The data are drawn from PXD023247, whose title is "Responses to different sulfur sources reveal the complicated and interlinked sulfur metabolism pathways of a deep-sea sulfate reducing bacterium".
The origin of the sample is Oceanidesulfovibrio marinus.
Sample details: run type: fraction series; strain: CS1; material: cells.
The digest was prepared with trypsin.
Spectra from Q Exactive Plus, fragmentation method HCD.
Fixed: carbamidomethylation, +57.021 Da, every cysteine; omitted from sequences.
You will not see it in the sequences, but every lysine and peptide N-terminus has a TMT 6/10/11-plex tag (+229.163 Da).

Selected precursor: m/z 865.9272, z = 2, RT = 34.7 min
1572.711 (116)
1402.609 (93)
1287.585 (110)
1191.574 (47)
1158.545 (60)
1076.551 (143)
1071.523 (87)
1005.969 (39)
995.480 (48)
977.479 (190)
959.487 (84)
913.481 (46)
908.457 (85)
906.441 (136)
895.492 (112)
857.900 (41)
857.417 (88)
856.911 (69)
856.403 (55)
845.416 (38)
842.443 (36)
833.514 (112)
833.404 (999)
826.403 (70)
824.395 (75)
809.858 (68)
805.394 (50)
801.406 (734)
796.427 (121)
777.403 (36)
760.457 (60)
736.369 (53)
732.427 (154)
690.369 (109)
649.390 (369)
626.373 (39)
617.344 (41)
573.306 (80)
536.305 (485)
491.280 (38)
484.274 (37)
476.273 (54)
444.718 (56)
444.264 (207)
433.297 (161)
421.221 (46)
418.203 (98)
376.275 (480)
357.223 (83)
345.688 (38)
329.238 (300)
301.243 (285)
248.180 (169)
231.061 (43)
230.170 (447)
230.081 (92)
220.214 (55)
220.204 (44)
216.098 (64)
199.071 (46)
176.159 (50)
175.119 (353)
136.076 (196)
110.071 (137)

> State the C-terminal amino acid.
That is arginine (R).

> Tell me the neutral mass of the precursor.
1729.840 Da, from (m/z − 1.00728) × 2.

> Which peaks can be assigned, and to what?
136.076 = Imm-Y, 175.119 = y1, 230.170 = cleaved tag, 301.243 = a1, 329.238 = b1, 418.203 = y3, 444.264 = b2, 573.306 = b3, 736.369 = b4, 856.911 = parent-H2O^2, 857.417 = parent-NH3^2, 908.457 = b6, 995.480 = y8, 1071.523 = b7, 1158.545 = y9, 1287.585 = y10, 1402.609 = y11

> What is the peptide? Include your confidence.
VDEYTAYIENER (prob. 99%)

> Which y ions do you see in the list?
y1, y3, y8, y9, y10 and y11.